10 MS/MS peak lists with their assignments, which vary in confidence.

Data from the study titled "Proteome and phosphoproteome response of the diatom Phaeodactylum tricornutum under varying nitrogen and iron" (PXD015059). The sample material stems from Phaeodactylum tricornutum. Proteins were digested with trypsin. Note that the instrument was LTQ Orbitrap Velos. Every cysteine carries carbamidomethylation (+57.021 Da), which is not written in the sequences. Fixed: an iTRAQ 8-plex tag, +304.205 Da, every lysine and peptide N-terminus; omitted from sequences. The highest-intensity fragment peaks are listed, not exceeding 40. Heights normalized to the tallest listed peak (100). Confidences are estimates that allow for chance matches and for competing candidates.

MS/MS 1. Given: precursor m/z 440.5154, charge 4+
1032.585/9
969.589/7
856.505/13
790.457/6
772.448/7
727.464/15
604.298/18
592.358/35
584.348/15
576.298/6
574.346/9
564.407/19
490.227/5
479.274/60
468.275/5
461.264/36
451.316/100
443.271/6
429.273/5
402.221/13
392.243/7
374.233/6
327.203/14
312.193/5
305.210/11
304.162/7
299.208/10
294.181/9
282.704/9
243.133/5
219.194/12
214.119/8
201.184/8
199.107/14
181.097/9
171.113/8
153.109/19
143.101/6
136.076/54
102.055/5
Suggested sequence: SSIPTIEYLK, 99%
Calculated mass: 1758.0389 Da; Intensity explained: 76%
Fragment annotation:
1032.585/9 (b7)
969.589/7 (y5)
856.505/13 (y4)
790.457/6 (b5)
772.448/7 (b5-H2O)
727.464/15 (y3)
604.298/18 (int. PTIEY)
592.358/35 (b3)
584.348/15 (y7²⁺)
576.298/6 (unknown)
574.346/9 (b3-H2O)
564.407/19 (unknown)
490.227/5 (unknown)
479.274/60 (b2)
468.275/5 (unknown)
461.264/36 (b2-H2O)
451.316/100 (y1)
443.271/6 (unknown)
429.273/5 (unknown)
402.221/13 (unknown)
392.243/7 (b1)
374.233/6 (unknown)
327.203/14 (unknown)
312.193/5 (int. IPT)
305.210/11 (cleaved tag)
304.162/7 (unknown)
299.208/10 (unknown)
294.181/9 (int. IPT-H2O)
282.704/9 (y2²⁺)
243.133/5 (int. IE)
219.194/12 (unknown)
214.119/8 (unknown)
201.184/8 (unknown)
199.107/14 (int. PT)
181.097/9 (int. PT-H2O)
171.113/8 (int. PT-CO)
153.109/19 (unknown)
143.101/6 (unknown)
136.076/54 (imm(Y))
102.055/5 (imm(E))

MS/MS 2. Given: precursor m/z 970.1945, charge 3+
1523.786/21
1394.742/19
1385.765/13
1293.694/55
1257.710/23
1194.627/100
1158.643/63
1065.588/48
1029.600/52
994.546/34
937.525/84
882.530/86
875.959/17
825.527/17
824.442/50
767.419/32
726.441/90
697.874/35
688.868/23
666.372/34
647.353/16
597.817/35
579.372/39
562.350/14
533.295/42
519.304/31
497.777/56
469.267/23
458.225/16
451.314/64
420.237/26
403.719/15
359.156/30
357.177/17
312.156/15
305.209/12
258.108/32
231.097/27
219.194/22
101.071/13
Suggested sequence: DVFTGIGAEVTEQVEFGVFQK, 99%
Calculated mass: 2907.5479 Da; Intensity explained: 78%
Fragment annotation:
1523.786/21 (b12)
1394.742/19 (b11)
1385.765/13 (y9)
1293.694/55 (b10)
1257.710/23 (y8)
1194.627/100 (b9)
1158.643/63 (y7)
1065.588/48 (b8)
1029.600/52 (y6)
994.546/34 (b7)
937.525/84 (b6)
882.530/86 (y5)
875.959/17 (unknown)
825.527/17 (unknown)
824.442/50 (b5)
767.419/32 (b4)
726.441/90 (y3)
697.874/35 (unknown)
688.868/23 (unknown)
666.372/34 (b3)
647.353/16 (unknown)
597.817/35 (unknown)
579.372/39 (y2)
562.350/14 (y2-NH3)
533.295/42 (unknown)
519.304/31 (b2)
497.777/56 (unknown)
469.267/23 (unknown)
458.225/16 (int. VTEQ)
451.314/64 (y1)
420.237/26 (b1)
403.719/15 (unknown)
359.156/30 (int. TEQ)
357.177/17 (int. EQV)
312.156/15 (unknown)
305.209/12 (cleaved tag)
258.108/32 (int. EQ)
231.097/27 (int. TE)
219.194/22 (unknown)
101.071/13 (imm(Q))

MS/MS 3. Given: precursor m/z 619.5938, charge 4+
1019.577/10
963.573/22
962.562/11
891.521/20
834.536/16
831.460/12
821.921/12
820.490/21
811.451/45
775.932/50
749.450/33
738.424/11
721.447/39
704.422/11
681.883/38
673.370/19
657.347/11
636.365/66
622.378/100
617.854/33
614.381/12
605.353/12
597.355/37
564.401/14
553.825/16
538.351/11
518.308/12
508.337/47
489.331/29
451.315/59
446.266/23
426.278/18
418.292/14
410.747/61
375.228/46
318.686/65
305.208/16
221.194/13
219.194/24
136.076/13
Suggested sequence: LAM[Oxidation]LAAAGFM[Oxidation]AQELVNGK, 99%
Calculated mass: 2474.3487 Da; Intensity explained: 46%
Fragment annotation:
1019.577/10 (b8)
963.573/22 (y6)
962.562/11 (b7)
891.521/20 (b6)
834.536/16 (y5)
831.460/12 (unknown)
821.921/12 (unknown)
820.490/21 (b5)
811.451/45 (unknown)
775.932/50 (unknown)
749.450/33 (b4)
738.424/11 (unknown)
721.447/39 (y4)
704.422/11 (y4-NH3)
681.883/38 (unknown)
673.370/19 (unknown)
657.347/11 (unknown)
636.365/66 (b3)
622.378/100 (y3)
617.854/33 (unknown)
614.381/12 (unknown)
605.353/12 (y3-NH3)
597.355/37 (unknown)
564.401/14 (unknown)
553.825/16 (unknown)
538.351/11 (unknown)
518.308/12 (unknown)
508.337/47 (y2)
489.331/29 (b2)
451.315/59 (y1)
446.266/23 (unknown)
426.278/18 (unknown)
418.292/14 (b1)
410.747/61 (unknown)
375.228/46 (unknown)
318.686/65 (unknown)
305.208/16 (unknown)
221.194/13 (unknown)
219.194/24 (unknown)
136.076/13 (unknown)

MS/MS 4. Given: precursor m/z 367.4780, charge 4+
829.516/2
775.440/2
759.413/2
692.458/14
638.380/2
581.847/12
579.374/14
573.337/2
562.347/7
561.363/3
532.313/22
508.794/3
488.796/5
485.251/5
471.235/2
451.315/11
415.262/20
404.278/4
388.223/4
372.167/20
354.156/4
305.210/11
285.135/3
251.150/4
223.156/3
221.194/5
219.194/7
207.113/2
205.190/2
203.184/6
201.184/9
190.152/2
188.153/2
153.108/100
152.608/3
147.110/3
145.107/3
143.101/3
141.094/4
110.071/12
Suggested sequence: VSFHIQK, 99%
Calculated mass: 1465.8867 Da; Intensity explained: 48%
Fragment annotation:
829.516/2 (y4)
775.440/2 (b4)
759.413/2 (unknown)
692.458/14 (y3)
638.380/2 (b3)
581.847/12 (unknown)
579.374/14 (y2)
573.337/2 (unknown)
562.347/7 (y2-NH3)
561.363/3 (y2-H2O)
532.313/22 (y6²⁺)
508.794/3 (b6²⁺)
488.796/5 (y5²⁺)
485.251/5 (int. SFHI)
471.235/2 (unknown)
451.315/11 (y1)
415.262/20 (y4²⁺)
404.278/4 (b1)
388.223/4 (b4²⁺)
372.167/20 (int. SFH)
354.156/4 (int. SFH-H2O)
305.210/11 (cleaved tag)
285.135/3 (unknown)
251.150/4 (unknown)
223.156/3 (unknown)
221.194/5 (unknown)
219.194/7 (unknown)
207.113/2 (unknown)
205.190/2 (unknown)
203.184/6 (unknown)
201.184/9 (unknown)
190.152/2 (unknown)
188.153/2 (unknown)
153.108/100 (unknown)
152.608/3 (unknown)
147.110/3 (unknown)
145.107/3 (unknown)
143.101/3 (unknown)
141.094/4 (unknown)
110.071/12 (imm(H))

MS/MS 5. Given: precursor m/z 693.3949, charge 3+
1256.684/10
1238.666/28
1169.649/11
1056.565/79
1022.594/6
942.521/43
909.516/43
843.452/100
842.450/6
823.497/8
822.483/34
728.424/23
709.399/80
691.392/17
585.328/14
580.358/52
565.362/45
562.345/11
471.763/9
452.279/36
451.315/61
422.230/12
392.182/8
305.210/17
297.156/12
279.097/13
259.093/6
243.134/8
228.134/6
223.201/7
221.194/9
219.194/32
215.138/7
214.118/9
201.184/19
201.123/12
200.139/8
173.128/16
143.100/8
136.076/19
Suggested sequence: FLYDVNLSIEEK, 99%
Calculated mass: 2077.1557 Da; Intensity explained: 86%
Fragment annotation:
1256.684/10 (b8)
1238.666/28 (b8-H2O)
1169.649/11 (b7)
1056.565/79 (b6)
1022.594/6 (y6)
942.521/43 (b5)
909.516/43 (y5)
843.452/100 (b4)
842.450/6 (unknown)
823.497/8 (unknown)
822.483/34 (y4)
728.424/23 (b3)
709.399/80 (y3)
691.392/17 (y3-H2O)
585.328/14 (unknown)
580.358/52 (y2)
565.362/45 (b2)
562.345/11 (y2-H2O)
471.763/9 (unknown)
452.279/36 (b1)
451.315/61 (y1)
422.230/12 (unknown)
392.182/8 (int. LYD)
305.210/17 (cleaved tag)
297.156/12 (unknown)
279.097/13 (int. YD)
259.093/6 (int. EE)
243.134/8 (int. IE)
228.134/6 (int. NL)
223.201/7 (unknown)
221.194/9 (unknown)
219.194/32 (unknown)
215.138/7 (int. IE-CO)
214.118/9 (int. VN)
201.184/19 (unknown)
201.123/12 (int. LS)
200.139/8 (int. NL-CO)
173.128/16 (int. LS-CO)
143.100/8 (unknown)
136.076/19 (imm(Y))

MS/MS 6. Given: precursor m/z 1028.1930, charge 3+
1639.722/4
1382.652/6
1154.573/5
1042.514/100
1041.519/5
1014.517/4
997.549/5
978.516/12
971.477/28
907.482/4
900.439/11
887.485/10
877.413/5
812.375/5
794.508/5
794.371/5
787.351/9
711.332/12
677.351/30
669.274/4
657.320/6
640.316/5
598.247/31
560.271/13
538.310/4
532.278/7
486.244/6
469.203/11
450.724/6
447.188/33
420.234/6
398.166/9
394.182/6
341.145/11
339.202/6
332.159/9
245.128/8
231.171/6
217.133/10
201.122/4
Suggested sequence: DGYM[Oxidation]LAAPGGEGAEITTIQPLPFSDLV, 90%
Calculated mass: 3081.5523 Da; Intensity explained: 76%
Fragment annotation:
1639.722/4 (unknown)
1382.652/6 (b11)
1154.573/5 (unknown)
1042.514/100 (b7)
1041.519/5 (unknown)
1014.517/4 (a7)
997.549/5 (y9-H2O)
978.516/12 (b7-CH4SO)
971.477/28 (b6)
907.482/4 (b6-CH4SO)
900.439/11 (b5)
887.485/10 (y8)
877.413/5 (unknown)
812.375/5 (unknown)
794.508/5 (unknown)
794.371/5 (unknown)
787.351/9 (b4)
711.332/12 (unknown)
677.351/30 (y6)
669.274/4 (unknown)
657.320/6 (int. PLPFSD)
640.316/5 (b3)
598.247/31 (unknown)
560.271/13 (int. PFSDL)
538.310/4 (unknown)
532.278/7 (unknown)
486.244/6 (unknown)
469.203/11 (int. PGGEGA)
450.724/6 (unknown)
447.188/33 (int. PFSD)
420.234/6 (b1)
398.166/9 (int. PGGEG)
394.182/6 (unknown)
341.145/11 (int. PGGE)
339.202/6 (int. IQP)
332.159/9 (int. PFS)
245.128/8 (int. PF)
231.171/6 (y2)
217.133/10 (int. PF-CO)
201.122/4 (unknown)

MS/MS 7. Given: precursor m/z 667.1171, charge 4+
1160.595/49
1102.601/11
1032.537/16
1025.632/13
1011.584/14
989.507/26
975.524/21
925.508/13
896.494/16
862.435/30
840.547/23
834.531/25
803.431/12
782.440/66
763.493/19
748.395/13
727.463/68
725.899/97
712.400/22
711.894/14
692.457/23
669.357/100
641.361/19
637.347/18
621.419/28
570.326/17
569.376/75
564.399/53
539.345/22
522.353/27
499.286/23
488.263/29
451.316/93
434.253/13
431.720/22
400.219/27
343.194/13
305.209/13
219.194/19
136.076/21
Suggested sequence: GITNLHAPNDIIIDASM[Oxidation]PVVVR, 90%
Calculated mass: 2664.4576 Da; Intensity explained: 38%
Fragment annotation:
1160.595/49 (unknown)
1102.601/11 (y10)
1032.537/16 (unknown)
1025.632/13 (unknown)
1011.584/14 (b7)
989.507/26 (y9)
975.524/21 (b16²⁺)
925.508/13 (y9-CH4SO)
896.494/16 (b14²⁺)
862.435/30 (unknown)
840.547/23 (unknown)
834.531/25 (unknown)
803.431/12 (y7)
782.440/66 (b12²⁺)
763.493/19 (unknown)
748.395/13 (unknown)
727.463/68 (unknown)
725.899/97 (b11²⁺)
712.400/22 (unknown)
711.894/14 (unknown)
692.457/23 (unknown)
669.357/100 (b10²⁺)
641.361/19 (unknown)
637.347/18 (unknown)
621.419/28 (unknown)
570.326/17 (unknown)
569.376/75 (y5)
564.399/53 (unknown)
539.345/22 (unknown)
522.353/27 (unknown)
499.286/23 (unknown)
488.263/29 (unknown)
451.316/93 (unknown)
434.253/13 (unknown)
431.720/22 (unknown)
400.219/27 (unknown)
343.194/13 (unknown)
305.209/13 (cleaved tag)
219.194/19 (unknown)
136.076/21 (unknown)

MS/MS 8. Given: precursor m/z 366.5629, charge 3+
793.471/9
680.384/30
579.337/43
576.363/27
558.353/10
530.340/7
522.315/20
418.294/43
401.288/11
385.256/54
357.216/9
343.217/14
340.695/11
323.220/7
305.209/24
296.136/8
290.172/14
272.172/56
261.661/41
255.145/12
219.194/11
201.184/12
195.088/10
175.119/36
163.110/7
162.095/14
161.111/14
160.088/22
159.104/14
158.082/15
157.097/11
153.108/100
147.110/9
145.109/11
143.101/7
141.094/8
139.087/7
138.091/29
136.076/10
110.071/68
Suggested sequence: LTGHLPR, 99%
Calculated mass: 1096.6660 Da; Intensity explained: 57%
Fragment annotation:
793.471/9 (unknown)
680.384/30 (y6)
579.337/43 (y5)
576.363/27 (b3)
558.353/10 (b3-H2O)
530.340/7 (unknown)
522.315/20 (y4)
418.294/43 (b1)
401.288/11 (unknown)
385.256/54 (y3)
357.216/9 (b4²⁺)
343.217/14 (unknown)
340.695/11 (y6²⁺)
323.220/7 (unknown)
305.209/24 (unknown)
296.136/8 (int. TGH)
290.172/14 (y5²⁺)
272.172/56 (y2)
261.661/41 (y4²⁺)
255.145/12 (y2-NH3)
219.194/11 (unknown)
201.184/12 (unknown)
195.088/10 (int. GH)
175.119/36 (y1)
163.110/7 (unknown)
162.095/14 (unknown)
161.111/14 (unknown)
160.088/22 (unknown)
159.104/14 (unknown)
158.082/15 (unknown)
157.097/11 (unknown)
153.108/100 (unknown)
147.110/9 (unknown)
145.109/11 (unknown)
143.101/7 (unknown)
141.094/8 (unknown)
139.087/7 (unknown)
138.091/29 (unknown)
136.076/10 (unknown)
110.071/68 (imm(H))

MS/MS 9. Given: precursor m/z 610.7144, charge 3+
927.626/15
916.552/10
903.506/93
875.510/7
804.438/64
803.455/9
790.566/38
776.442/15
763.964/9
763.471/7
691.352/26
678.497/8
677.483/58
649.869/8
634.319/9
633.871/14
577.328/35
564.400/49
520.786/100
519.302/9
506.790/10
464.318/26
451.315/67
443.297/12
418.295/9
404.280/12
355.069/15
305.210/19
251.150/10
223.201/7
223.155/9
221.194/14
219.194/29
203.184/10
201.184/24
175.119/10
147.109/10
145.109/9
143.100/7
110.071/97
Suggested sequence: VDDGLVHLLLK, 99%
Calculated mass: 1829.1236 Da; Intensity explained: 77%
Fragment annotation:
927.626/15 (y5)
916.552/10 (unknown)
903.506/93 (b6)
875.510/7 (a6)
804.438/64 (b5)
803.455/9 (unknown)
790.566/38 (y4)
776.442/15 (a5)
763.964/9 (unknown)
763.471/7 (unknown)
691.352/26 (b4)
678.497/8 (unknown)
677.483/58 (y3)
649.869/8 (unknown)
634.319/9 (unknown)
633.871/14 (b9²⁺)
577.328/35 (b8²⁺)
564.400/49 (y2)
520.786/100 (b7²⁺)
519.302/9 (b2)
506.790/10 (unknown)
464.318/26 (y5²⁺)
451.315/67 (y1)
443.297/12 (unknown)
418.295/9 (unknown)
404.280/12 (b1)
355.069/15 (unknown)
305.210/19 (cleaved tag)
251.150/10 (int. HL)
223.201/7 (unknown)
223.155/9 (int. HL-CO)
221.194/14 (unknown)
219.194/29 (unknown)
203.184/10 (unknown)
201.184/24 (unknown)
175.119/10 (unknown)
147.109/10 (unknown)
145.109/9 (unknown)
143.100/7 (unknown)
110.071/97 (imm(H))

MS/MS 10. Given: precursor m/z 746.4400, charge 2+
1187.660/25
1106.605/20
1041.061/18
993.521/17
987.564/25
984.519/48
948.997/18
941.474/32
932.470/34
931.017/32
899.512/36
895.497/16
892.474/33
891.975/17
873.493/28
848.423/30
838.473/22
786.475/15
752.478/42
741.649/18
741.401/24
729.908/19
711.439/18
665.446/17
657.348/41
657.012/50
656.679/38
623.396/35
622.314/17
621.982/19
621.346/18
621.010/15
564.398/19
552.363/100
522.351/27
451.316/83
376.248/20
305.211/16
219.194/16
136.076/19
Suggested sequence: ALTSELGDLIR, 60% or another sequence or form, 40%
Fragment annotation:
1187.660/25 (unknown)
1106.605/20 (unknown)
1041.061/18 (unknown)
993.521/17 (unknown)
987.564/25 (unknown)
984.519/48 (unknown)
948.997/18 (unknown)
941.474/32 (unknown)
932.470/34 (unknown)
931.017/32 (unknown)
899.512/36 (unknown)
895.497/16 (unknown)
892.474/33 (unknown)
891.975/17 (unknown)
873.493/28 (unknown)
848.423/30 (unknown)
838.473/22 (unknown)
786.475/15 (unknown)
752.478/42 (unknown)
741.649/18 (unknown)
741.401/24 (unknown)
729.908/19 (unknown)
711.439/18 (unknown)
665.446/17 (unknown)
657.348/41 (unknown)
657.012/50 (unknown)
656.679/38 (unknown)
623.396/35 (unknown)
622.314/17 (unknown)
621.982/19 (unknown)
621.346/18 (unknown)
621.010/15 (unknown)
564.398/19 (unknown)
552.363/100 (unknown)
522.351/27 (unknown)
451.316/83 (unknown)
376.248/20 (b1)
305.211/16 (cleaved tag)
219.194/16 (unknown)
136.076/19 (unknown)